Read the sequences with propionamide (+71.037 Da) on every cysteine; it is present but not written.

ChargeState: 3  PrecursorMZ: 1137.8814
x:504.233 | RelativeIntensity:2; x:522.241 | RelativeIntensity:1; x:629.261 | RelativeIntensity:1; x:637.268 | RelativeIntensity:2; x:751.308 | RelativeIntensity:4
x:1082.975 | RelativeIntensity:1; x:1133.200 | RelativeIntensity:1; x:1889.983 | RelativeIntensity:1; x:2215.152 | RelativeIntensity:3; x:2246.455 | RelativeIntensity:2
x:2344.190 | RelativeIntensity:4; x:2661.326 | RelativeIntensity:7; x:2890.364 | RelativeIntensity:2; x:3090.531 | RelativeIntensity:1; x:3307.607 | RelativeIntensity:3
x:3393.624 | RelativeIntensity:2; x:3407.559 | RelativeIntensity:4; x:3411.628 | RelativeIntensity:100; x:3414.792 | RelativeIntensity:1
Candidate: CFSIDNPGYEPEVVAVHPGGDTVAIGGVDGNVR 60%
Precursor neutral mass: 3410.622 Da
Annotated peaks:
mz,ion
3411.63,precursor
2661.33,y27
2344.19,y24
751.31,b6
2215.15,y23
504.23,b4-H2O
637.27,b5
3090.53,y31
522.24,b4
1889.98,y20

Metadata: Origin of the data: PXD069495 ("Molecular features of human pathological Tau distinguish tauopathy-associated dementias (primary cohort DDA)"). The material is from Homo sapiens. Sample details: material: cerebral cortex; clinical group: Alzheimer disease; extract: sarkosyl-insoluble fraction. Enzyme used for proteolysis: trypsin. The spectra were recorded on timsTOF Pro.